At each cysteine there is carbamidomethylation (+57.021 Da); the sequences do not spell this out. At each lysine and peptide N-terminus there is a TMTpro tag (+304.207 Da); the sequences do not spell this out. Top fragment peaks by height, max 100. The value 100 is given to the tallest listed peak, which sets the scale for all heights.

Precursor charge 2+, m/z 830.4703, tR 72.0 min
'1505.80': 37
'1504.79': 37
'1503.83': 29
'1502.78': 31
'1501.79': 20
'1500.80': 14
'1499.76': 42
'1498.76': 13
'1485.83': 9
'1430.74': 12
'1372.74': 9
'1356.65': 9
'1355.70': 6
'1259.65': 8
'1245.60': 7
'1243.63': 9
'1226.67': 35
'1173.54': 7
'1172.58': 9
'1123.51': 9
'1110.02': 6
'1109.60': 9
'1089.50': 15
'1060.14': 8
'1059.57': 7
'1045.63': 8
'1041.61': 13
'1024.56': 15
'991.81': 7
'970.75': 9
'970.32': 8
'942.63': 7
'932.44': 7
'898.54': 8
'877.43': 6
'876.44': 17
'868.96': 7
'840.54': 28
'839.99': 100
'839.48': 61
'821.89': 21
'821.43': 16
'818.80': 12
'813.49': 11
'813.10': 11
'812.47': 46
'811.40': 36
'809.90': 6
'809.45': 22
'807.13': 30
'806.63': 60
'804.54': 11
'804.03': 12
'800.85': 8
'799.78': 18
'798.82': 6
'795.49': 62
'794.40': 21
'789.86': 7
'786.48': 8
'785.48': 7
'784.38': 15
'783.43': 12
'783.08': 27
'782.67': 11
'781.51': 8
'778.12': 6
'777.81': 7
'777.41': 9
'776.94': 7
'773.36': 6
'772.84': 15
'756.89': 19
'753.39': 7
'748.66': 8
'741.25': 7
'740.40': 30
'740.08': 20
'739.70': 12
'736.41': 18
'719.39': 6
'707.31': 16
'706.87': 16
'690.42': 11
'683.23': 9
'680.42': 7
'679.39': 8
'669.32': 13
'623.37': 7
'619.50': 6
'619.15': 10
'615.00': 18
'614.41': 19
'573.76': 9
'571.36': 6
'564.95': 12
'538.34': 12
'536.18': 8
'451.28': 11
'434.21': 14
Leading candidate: EGQAGENVGLLLR
Confidence: very likely
Modifications: only the fixed ones
Chemical formula: C65[13C]7H123N19[15N]2O23
Calculated monoisotopic mass: 1658.9276 Da
Precursor mass error: -0.9 ppm
Protein match: Elongation factor Tu (tuf, A0A291QDM5)
Residues: 271-283
Measured neutral mass: 1658.926 Da
Termini: one end was not made by the enzyme
Matched peaks:
571.36	y5
784.38	y7
970.75	y9
1041.61	y10
1226.67	y12
434.21	b1
619.15	b3
690.42	b4
876.44	b6
1089.50	b8
1259.65	b10
1372.74	b11
1485.83	b12
1024.56	y10-NH3
1355.70	b11-NH3
719.39	a5
821.43	precursor-H2O 2+
785.48	y7 iso1
877.43	b6 iso1

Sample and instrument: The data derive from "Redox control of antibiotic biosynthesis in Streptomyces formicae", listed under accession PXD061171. The sample was taken from Streptomyces formicae. Recorded for this sample: material: whole-cell biomass; medium: SFM agar; time: 5 days growth. Proteins were subjected to digestion with trypsin. Run on Orbitrap Eclipse, fragmented with CID. Fragments were measured at unit resolution, so match them within 0.5 m/z.